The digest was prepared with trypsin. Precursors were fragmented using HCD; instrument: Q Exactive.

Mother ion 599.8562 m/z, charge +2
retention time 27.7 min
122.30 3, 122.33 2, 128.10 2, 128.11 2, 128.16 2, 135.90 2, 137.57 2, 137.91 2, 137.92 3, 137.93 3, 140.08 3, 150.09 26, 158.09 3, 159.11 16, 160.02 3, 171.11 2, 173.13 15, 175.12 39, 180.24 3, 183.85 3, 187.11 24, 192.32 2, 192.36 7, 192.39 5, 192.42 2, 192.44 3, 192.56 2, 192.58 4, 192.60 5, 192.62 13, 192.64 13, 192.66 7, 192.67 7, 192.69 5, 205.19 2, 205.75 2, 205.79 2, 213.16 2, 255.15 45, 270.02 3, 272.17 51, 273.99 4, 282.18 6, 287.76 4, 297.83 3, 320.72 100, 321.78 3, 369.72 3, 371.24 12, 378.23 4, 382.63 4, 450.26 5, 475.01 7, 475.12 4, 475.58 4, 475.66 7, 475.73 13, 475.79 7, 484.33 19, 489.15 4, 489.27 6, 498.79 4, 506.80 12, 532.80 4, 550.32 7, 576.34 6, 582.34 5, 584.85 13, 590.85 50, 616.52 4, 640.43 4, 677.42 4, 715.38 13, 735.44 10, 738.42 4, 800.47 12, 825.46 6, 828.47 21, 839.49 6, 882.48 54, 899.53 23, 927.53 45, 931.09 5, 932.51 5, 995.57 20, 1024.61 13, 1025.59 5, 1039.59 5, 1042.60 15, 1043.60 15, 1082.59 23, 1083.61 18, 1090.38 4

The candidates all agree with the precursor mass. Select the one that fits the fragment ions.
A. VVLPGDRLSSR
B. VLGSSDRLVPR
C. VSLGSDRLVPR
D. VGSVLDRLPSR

VSLGSDRLVPR, candidate C.

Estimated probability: 99%
Fragment ions:
175.12 → y1
272.17 → y2
371.24 → y3
484.33 → y4
640.43 → y5
320.72 → y5^2+
378.23 → y6^2+
450.26 → y8^2+
506.80 → y9^2+
550.32 → y10^2+
187.11 → b2
715.38 → b7
828.47 → b8
927.53 → b9
158.09 → y1-NH3
255.15 → y2-NH3
369.72 → y6-NH3^2+
825.46 → y7-NH3
882.48 → y8-NH3
995.57 → y9-NH3
1082.59 → y10-NH3
282.18 → b3-H2O
159.11 → a2
800.47 → a8
899.53 → a9
590.85 → p-H2O^2+
171.11 → int(LG)
213.16 → int(LV)